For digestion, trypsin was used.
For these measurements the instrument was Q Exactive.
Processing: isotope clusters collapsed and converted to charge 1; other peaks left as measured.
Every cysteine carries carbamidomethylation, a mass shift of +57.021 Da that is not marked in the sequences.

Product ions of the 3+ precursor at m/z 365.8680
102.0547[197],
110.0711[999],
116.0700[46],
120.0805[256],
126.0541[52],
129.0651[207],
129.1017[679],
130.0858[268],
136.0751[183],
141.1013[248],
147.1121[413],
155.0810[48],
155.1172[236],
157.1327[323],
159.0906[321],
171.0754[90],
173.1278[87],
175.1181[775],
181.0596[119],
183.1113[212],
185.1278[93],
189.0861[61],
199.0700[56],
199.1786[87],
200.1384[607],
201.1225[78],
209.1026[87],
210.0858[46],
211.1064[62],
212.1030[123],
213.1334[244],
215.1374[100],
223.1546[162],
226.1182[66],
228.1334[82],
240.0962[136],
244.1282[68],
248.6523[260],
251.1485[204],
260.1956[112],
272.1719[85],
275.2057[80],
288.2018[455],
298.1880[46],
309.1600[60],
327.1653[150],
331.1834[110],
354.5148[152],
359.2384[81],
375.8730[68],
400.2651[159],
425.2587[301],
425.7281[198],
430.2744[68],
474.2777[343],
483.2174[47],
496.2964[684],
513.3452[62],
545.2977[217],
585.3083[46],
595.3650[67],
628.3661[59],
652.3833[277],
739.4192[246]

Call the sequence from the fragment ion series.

Precursor (3+) at m/z 365.8680: neutral mass 1094.582 Da.

y-ion ladder, read starting at the C-terminus, from H2O plus a proton (19.018):
y1 175.1181: +156.1003 = R
y2 288.2018: +113.0837 = L/I
y3 425.2587: +137.0569 = H
y4 496.2964: +71.0377 = A
y5 595.3650: +99.0686 = V
y6 652.3833: +57.0183 = G
y7 739.4192: +87.0359 = S
Subtract the last y ion from the whole peptide (MH+): 356.17 = a gap that this step does not resolve

What the steps support is (356.17 Da)SGVAHLR; they leave the rest open. Any L could be I.

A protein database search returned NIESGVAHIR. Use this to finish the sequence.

356.17 = NIE (calculated 356.170)
The peptide's calculated mass is 1094.583 Da.

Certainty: 99%
Peak labels:
m/z 102.05: Imm-E
m/z 110.07: Imm-H
m/z 175.12: y(1)
m/z 200.14: a(2)
m/z 209.10: int AH
m/z 211.11: b(2)-NH3
m/z 213.13: y(3)^2+
m/z 223.15: int HI-CO
m/z 226.12: int SGV-H2O
m/z 228.13: b(2)
m/z 244.13: int SGV
m/z 248.65: y(4)^2+
m/z 251.15: int HI
m/z 288.20: y(2)
m/z 298.19: y(5)^2+
m/z 425.26: y(3)
m/z 425.73: y(8)-H2O^2+
m/z 483.22: b(5)-H2O
m/z 496.30: y(4)
m/z 595.37: y(5)
m/z 652.38: y(6)
m/z 739.42: y(7)